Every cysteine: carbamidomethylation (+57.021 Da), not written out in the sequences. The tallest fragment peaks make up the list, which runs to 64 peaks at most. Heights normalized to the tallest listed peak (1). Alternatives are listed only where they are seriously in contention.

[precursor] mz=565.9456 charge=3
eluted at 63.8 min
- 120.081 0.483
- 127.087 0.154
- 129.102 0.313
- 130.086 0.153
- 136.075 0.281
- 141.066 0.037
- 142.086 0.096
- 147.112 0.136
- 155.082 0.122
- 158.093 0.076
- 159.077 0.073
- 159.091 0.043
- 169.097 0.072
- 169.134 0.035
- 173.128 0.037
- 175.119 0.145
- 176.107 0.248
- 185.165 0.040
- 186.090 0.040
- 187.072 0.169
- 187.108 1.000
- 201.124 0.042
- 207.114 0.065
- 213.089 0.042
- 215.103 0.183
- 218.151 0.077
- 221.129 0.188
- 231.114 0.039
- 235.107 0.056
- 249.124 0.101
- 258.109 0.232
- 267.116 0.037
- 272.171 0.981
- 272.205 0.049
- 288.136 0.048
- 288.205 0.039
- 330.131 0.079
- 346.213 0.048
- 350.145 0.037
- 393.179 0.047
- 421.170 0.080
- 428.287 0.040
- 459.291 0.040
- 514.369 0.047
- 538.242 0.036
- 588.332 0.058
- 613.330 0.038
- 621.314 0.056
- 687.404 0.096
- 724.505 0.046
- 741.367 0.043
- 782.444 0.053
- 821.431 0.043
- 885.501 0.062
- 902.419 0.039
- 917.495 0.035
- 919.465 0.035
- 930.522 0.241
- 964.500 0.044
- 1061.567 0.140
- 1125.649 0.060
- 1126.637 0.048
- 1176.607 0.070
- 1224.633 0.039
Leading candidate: DVDAAYMN(deam)KVELQAK (99%)
Modified residues: deamidation on N8 | Chemical formula: C73H118N18O26S | Calculated monoisotopic mass: 1694.8185 Da | Error: -2.1 ppm | Intensity explained: 43% | Residues the ladder does not order: D1-V2, N8-K9
Labelled peaks:
- y1-H2O, 129.102
- y1-NH3, 130.086
- imm Y, 136.075
- y1, 147.112
- a2, 187.108
- y2-NH3, 201.124
- b2, 215.103
- y2, 218.151
- DAA internal, 258.109
- b3, 330.131
- y3, 346.213
- DAAY internal, 421.170
- y4, 459.291
- y5, 588.332
- y6, 687.404
- y13^2+, 741.367
- y8, 930.522
- y9, 1061.567
- y10, 1224.633

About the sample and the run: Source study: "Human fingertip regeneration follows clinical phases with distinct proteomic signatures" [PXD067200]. In terms of species, the sample is from Homo sapiens. Conditions of this sample: material: wound fluid; clinical group: fingertip amputation wound; treatment: silicone finger cap. Protein cleavage by trypsin. The instrument was Q Exactive HF.